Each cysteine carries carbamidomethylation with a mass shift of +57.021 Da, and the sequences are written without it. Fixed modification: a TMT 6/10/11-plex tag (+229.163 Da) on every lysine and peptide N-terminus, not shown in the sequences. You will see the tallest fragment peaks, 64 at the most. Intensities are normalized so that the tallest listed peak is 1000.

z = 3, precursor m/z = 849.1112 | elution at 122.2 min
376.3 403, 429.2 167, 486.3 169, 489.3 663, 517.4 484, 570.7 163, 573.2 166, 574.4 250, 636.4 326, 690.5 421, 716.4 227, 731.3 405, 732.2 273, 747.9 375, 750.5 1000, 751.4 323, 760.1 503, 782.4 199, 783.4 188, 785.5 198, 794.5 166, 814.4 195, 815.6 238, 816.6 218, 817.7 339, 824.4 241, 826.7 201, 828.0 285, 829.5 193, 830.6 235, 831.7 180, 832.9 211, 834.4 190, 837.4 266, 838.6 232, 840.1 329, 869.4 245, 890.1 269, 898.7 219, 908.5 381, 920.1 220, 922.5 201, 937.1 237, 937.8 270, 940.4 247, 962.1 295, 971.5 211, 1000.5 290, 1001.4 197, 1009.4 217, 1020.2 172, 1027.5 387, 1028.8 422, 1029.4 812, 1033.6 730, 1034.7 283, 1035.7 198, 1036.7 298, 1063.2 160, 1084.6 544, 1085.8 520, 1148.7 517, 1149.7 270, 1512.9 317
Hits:
#1 PGPTAESASGPSEDPSVNFLK 0.99
PTMs: only the fixed ones
Formula: C106[13C]8H179N25[15N]2O38
Error: +0.2 ppm
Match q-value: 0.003
Organism: Homo sapiens
Ion assignments:
376.3 403 y1, 429.2 167 none, 486.3 169 none, 489.3 663 y2, 517.4 484 y7^2+, 570.7 163 none, 573.2 166 none, 574.4 250 none, 636.4 326 y3, 690.5 421 b13-H2O^2+, 716.4 227 none, 731.3 405 y11^2+, 732.2 273 none, 747.9 375 b14-H2O^2+, 750.5 1000 y4, 751.4 323 y4 M+1, 760.1 503 y12^2+, 782.4 199 b6, 783.4 188 none, 785.5 198 none, 794.5 166 y13-H2O^2+, 814.4 195 none, 815.6 238 none, 816.6 218 none, 817.7 339 none, 824.4 241 none, 826.7 201 none, 828.0 285 none, 829.5 193 none, 830.6 235 none, 831.7 180 none, 832.9 211 none, 834.4 190 none, 837.4 266 none, 838.6 232 none, 840.1 329 b16-H2O^2+, 869.4 245 b7, 890.1 269 none, 898.7 219 b17^2+, 908.5 381 none, 920.1 220 none, 922.5 201 b8-H2O, 937.1 237 none, 937.8 270 none, 940.4 247 b8, 962.1 295 none, 971.5 211 none, 1000.5 290 none, 1001.4 197 none, 1009.4 217 b9-H2O, 1020.2 172 b19-H2O^2+, 1027.5 387 b9, 1028.8 422 none, 1029.4 812 b19^2+, 1033.6 730 y7, 1034.7 283 y7 M+1, 1035.7 198 none, 1036.7 298 none, 1063.2 160 none, 1084.6 544 b10, 1085.8 520 b20^2+, 1148.7 517 y8, 1149.7 270 y8 M+1, 1512.9 317 b14

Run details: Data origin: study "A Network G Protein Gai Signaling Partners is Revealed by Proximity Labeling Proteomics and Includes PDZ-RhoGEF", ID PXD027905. The sample material stems from Homo sapiens. The proteins were cleaved with trypsin. The mass spectrometer used was Orbitrap Fusion, with CID as the fragmentation method. Low-resolution MS/MS; allow 0.5 m/z on fragment masses.